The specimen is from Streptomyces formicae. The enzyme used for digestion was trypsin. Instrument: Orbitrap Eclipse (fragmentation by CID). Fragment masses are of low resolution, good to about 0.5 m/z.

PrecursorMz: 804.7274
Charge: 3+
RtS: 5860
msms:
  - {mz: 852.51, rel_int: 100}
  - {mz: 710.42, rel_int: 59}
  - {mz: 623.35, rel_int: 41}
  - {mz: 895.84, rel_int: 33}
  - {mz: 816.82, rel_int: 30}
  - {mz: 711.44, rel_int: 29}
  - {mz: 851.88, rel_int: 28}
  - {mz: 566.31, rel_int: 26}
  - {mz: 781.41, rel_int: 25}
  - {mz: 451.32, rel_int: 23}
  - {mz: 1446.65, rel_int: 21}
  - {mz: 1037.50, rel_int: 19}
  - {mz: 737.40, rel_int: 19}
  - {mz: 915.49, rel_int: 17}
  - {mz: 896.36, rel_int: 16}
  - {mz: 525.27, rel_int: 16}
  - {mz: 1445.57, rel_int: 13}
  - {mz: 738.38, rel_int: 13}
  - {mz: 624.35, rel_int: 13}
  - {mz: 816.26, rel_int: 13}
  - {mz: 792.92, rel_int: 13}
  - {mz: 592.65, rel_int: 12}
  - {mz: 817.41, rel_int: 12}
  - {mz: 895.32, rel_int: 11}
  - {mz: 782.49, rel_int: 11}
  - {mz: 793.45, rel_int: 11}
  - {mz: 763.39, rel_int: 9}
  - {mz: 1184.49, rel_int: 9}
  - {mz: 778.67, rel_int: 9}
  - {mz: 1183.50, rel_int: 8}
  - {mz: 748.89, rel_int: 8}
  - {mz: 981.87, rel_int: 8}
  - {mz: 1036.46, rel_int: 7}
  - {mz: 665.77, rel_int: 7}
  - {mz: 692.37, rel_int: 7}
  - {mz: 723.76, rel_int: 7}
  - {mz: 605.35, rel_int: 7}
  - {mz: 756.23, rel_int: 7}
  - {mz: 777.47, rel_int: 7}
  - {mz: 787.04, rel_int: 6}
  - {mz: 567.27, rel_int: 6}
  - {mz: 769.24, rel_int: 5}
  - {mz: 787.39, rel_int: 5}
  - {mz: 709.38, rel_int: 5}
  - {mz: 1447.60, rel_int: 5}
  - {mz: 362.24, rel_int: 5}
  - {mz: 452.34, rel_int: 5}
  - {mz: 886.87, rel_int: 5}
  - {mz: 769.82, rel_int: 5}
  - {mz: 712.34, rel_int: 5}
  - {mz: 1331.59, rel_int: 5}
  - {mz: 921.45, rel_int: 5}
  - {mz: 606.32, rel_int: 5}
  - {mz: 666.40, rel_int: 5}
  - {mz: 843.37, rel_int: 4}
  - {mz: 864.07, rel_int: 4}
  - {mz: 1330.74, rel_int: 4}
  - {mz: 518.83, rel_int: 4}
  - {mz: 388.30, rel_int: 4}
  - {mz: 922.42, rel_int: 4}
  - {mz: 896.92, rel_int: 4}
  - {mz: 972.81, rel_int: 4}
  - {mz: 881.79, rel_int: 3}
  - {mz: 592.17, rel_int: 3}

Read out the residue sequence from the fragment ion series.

The 3+ precursor at m/z 804.7274 corresponds to a neutral mass of 2411.160 Da.

Starting from water plus a proton (19.018), the y series reads from the C-terminus:
y1 451.32: +432.30 = K(+304.21)
y2 566.31: +114.99 = D
y3 623.35: +57.04 = G
y4 710.42: +87.07 = S
y5 781.41: +70.99 = A
Subtracting the last y ion from MH+: 1630.76 = an unassigned stretch

b ladder, starting at 1.007 for a proton, read from the N-terminus:
b1 362.24: +361.23 = G with the terminal +304.21
b2 525.27: +163.03 = Y
b4 737.40: +212.13 = a gap that could be D + P, or L/I + V
b6 921.45: +184.05 = a gap that could be A + L/I, or P + S
b7 1036.46: +115.01 = D
b8 1183.50: +147.04 = F
b9 1330.74: +147.24 = F
b10 1445.57: +114.83 = D

Joining the ladders at b 1445.57 and y 781.41: 186.19 = W

So far the sequence reads (+304.21)-GY<212.13><184.05>DFFDWASGDK(+304.21), with masses in place of the unread parts.

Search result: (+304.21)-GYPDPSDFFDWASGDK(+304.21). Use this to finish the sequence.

PD accounts for the 212.13 gap (calc. 212.080).
PS accounts for the 184.05 gap (calc. 184.085).
Peptide mass: 2411.157 Da (calculated).

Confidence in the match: 0.99
Assignments:
- y4+, 710.42
- y3+, 623.35
- b11++, 816.82
- y4+ M+1, 711.44
- b12++, 851.88
- y2+, 566.31
- y5+, 781.41
- y1+, 451.32
- b4+, 737.40
- y13++, 896.36
- b2+, 525.27
- b10+, 1445.57
- y3+ M+1, 624.35
- b8++, 592.65
- b13++, 895.32
- y5+ M+1, 782.49
- y5-H2O+, 763.39
- b8+, 1183.50
- b7+, 1036.46
- b9++, 665.77
- y4-H2O+, 692.37
- y2+ M+1, 567.27
- a4+, 709.38
- b1+, 362.24
- y1+ M+1, 452.34
- b6+, 921.45
- b9+, 1330.74